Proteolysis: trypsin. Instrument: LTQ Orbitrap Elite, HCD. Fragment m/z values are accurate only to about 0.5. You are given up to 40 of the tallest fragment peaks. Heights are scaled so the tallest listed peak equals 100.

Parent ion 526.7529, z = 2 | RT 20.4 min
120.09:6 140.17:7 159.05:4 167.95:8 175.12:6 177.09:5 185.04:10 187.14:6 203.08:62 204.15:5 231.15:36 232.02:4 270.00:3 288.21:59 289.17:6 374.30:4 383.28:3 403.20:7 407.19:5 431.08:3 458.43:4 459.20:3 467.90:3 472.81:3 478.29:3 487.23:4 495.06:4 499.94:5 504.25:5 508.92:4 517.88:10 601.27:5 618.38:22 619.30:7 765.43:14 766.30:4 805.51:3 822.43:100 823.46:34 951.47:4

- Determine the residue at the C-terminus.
  It is arginine (R).

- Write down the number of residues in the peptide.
  9 amino acid residues.

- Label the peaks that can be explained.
  175.12 is y1 +R, 288.21 is y2 +I, 403.20 is y3 +D, 504.25 is y4 +T, 618.38 is y5 +N, 765.43 is y6 +F, 383.28 is y6^2+, 822.43 is y7 +G, 951.47 is y8 +E, 231.15 is b2 +TE, 487.23 is y4-17, 601.27 is y5-17, 203.08 is a2, 407.19 is a4, 517.88 is precursor-18^2+, 120.09 is imm(F), 619.30 is y5 M+1, 766.30 is y6 M+1, 823.46 is y7 M+1

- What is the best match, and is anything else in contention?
  TEGFNTDIR
Conf.: 99%

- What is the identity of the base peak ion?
  m/z 822.43 is due to y7, that is, the last 7 residues (GFNTDIR), charge 1+.

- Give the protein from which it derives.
  Tox-SHH domain-containing protein (Ccel_2400, B8I5J4, Ruminiclostridium cellulolyticum), residues 1287 to 1295.

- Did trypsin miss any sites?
  Missed sites: 0.

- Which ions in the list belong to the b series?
  b2.